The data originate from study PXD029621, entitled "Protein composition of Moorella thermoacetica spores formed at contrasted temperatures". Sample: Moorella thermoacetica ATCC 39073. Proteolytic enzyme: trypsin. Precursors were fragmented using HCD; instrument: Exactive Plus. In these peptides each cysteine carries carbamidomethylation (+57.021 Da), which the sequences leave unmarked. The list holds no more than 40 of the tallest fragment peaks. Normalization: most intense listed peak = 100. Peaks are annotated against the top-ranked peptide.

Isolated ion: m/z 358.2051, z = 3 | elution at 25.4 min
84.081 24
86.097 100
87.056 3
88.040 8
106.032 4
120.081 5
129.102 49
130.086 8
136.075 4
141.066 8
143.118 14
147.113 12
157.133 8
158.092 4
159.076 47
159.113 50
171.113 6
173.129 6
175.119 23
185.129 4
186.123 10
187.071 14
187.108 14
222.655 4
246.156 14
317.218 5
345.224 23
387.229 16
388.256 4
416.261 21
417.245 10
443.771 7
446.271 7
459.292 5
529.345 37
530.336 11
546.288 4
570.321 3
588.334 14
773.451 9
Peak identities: y1 +K at 147.113; y3 +GL at 317.218; y3(2+) at 159.113; y4 +A at 388.256; y5 +A at 459.292; y6 +E at 588.334; y8 +GK at 773.451; y8(2+) at 387.229; y9(2+) +I at 443.771; b2 +DA at 187.071; y1-H2O at 129.102; y1-NH3 at 130.086; y6-H2O at 570.321; a1 at 88.040; a2 at 159.076; int. IG-CO at 143.118; int. AI-CO at 157.133; int. IG at 171.113; int. AI at 185.129; int. GK at 186.123; imm. K-NH3 at 84.081; imm. L/I at 86.097
Best match: DAIGKEAAGLK, very strong, 99%
Modified residues: none; Formula: C46H81N13O16; Calculated monoisotopic mass: 1071.5924 Da; Precursor error: +1.0 ppm; Intensity explained: 67%; Bonds covered: 7 of 10; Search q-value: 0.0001; Taxon: Moorella thermoacetica; Neutral mass: 1071.593 Da; Residues the ladder does not order: D1-A2, G4-K5, G9-L10